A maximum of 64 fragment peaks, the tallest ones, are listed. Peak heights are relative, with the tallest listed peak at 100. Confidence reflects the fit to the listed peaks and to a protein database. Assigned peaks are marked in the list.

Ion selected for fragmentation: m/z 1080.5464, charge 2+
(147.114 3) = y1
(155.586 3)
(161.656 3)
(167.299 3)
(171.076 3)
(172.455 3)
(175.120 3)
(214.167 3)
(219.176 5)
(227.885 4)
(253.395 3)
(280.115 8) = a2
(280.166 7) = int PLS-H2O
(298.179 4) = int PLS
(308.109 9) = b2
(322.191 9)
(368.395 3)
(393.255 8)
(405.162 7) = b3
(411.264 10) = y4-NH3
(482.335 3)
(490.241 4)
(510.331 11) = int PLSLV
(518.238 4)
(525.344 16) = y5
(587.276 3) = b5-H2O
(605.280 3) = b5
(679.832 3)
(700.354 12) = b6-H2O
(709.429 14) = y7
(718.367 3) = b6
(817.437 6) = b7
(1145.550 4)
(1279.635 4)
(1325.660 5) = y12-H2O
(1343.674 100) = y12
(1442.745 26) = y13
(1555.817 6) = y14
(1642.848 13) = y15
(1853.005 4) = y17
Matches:
#1 C[Carbamidomethyl]FPLSLVPTEFC[Carbamidomethyl]PSPPALK | high, 99%
PTMs: carbamidomethylation on C1 and carbamidomethylation on C12 | Chemical formula: C100H154N22O27S2 | Calculated monoisotopic mass: 2159.0795 Da | Bonds covered: 9 of 18 | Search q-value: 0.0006 | Source protein: Complement component C7 (C7, P10643) | Measured neutral mass: 2159.078 Da | Peptide ends: one end was not made by the enzyme | Order not shown by the fragments: C1-F2, P8-C12, P13-S14, P15-L18

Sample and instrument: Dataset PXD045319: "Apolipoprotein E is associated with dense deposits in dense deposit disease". Sample: Homo sapiens. The sample: material: laser-microdissected glomeruli (FFPE kidney biopsy); clinical group: C3 glomerulonephritis. The protease here was trypsin.